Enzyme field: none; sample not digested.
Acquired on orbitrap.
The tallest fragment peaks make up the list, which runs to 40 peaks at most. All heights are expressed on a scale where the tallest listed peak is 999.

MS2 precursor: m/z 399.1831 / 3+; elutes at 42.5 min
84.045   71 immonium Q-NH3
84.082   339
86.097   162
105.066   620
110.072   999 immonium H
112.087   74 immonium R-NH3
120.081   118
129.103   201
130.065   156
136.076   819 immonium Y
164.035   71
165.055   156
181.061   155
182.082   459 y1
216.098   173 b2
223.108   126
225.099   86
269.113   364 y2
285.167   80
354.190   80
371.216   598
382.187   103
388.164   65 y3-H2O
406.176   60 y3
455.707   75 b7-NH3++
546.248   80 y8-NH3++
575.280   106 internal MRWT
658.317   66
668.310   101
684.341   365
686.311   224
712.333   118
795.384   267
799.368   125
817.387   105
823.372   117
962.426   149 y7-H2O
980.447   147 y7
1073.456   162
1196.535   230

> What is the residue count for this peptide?
Its length is 9 residues.

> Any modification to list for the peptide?
None.

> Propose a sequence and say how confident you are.
SQMRWTHSY (99%)